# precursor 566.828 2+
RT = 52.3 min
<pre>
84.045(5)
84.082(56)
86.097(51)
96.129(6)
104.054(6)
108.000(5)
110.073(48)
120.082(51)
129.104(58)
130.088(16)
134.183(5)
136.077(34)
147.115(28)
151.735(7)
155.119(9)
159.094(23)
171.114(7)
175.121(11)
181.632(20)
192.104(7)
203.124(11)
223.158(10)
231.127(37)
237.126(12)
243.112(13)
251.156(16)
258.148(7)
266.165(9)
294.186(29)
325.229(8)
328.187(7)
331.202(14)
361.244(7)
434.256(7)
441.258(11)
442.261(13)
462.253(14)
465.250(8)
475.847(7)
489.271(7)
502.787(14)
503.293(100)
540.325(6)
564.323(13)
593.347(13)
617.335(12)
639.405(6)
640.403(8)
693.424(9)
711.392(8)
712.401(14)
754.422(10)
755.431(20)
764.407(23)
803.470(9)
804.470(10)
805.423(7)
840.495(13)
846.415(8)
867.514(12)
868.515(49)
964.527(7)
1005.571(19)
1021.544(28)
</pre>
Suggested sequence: KHLDVVFFK (99%)
Mods: none | Calculated monoisotopic mass: 1131.6441 Da | Explained intensity: 39% | Bond coverage: 8 of 8 | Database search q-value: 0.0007 | Precursor neutral mass: 1131.641 Da
Peaks accounted for: 147.115 is y(1) | 294.186 is y(2) | 441.258 is y(3) | 540.325 is y(4) | 639.405 is y(5) | 754.422 is y(6) | 867.514 is y(7) | 434.256 is y(7)++ | 502.787 is y(8)++ | 266.165 is b(2) | 593.347 is b(5) | 129.104 is y(1)-H2O | 130.088 is y(1)-NH3 | 361.244 is b(3)-H2O | 465.250 is internal HLDV | 84.082 is immonium K-NH3 | 86.097 is immonium L/I | 110.073 is immonium H | 120.082 is immonium F

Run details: Sample from Arabidopsis thaliana. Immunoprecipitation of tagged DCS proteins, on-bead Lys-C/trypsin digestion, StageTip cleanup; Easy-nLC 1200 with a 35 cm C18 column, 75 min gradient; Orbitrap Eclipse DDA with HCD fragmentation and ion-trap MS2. Recorded for this sample: genotype: DCS3 overexpression (HA tag); treatment: immunoprecipitation bait DCS3 (HA tag). Protease: trypsin. Fragmentation = HCD.